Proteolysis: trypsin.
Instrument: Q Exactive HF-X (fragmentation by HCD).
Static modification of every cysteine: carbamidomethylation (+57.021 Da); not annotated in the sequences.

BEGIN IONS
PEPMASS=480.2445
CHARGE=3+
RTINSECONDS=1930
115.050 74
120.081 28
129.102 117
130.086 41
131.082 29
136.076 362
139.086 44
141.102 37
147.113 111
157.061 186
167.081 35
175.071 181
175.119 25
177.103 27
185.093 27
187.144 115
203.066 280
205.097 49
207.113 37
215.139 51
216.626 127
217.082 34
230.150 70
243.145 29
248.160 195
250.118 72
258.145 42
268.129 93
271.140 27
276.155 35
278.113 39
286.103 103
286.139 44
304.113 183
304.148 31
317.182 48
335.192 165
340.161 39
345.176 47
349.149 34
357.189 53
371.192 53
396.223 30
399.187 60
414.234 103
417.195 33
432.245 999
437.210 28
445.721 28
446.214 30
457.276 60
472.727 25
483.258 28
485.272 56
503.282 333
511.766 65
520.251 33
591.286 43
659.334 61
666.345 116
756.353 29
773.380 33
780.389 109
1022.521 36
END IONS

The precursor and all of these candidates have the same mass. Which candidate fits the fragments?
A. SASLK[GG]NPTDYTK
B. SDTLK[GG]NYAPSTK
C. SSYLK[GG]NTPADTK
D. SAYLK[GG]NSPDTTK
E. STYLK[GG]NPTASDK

Answer: B
For the b and y ions, the match counts are 2 for A, 15 for B, 3 for C, 2 for D and 1 for E.

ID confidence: firm, 99%
Fragment matches:
- 129.102: y1-H2O+
- 130.086: y1-NH3+
- 136.076: immonium Y
- 147.113: y1+
- 167.081: PS-H2O internal
- 175.071: a2+
- 185.093: PS internal
- 187.144: TL-CO internal
- 203.066: b2+
- 215.139: TL internal
- 216.626: y4++
- 217.082: DT internal
- 230.150: y2-H2O+
- 248.160: y2+
- 250.118: NY-CO internal
- 268.129: PST-H2O internal
- 278.113: NY internal
- 286.103: b3-H2O+
- 286.139: PST internal
- 304.113: b3+
- 317.182: y3-H2O+
- 335.192: y3+
- 349.149: NYA internal
- 357.189: K[GG]N internal
- 399.187: b4-H2O+
- 414.234: y4-H2O+
- 417.195: b4+
- 432.245: y4+
- 457.276: TLK[GG] internal
- 485.272: y5-H2O+
- 503.282: y5+
- 511.766: y8++
- 520.251: K[GG]NY internal
- 591.286: K[GG]NYA internal
- 659.334: b5+
- 666.345: y6+
- 756.353: b6-NH3+
- 773.380: b6+
- 780.389: y7+
- 1022.521: y8+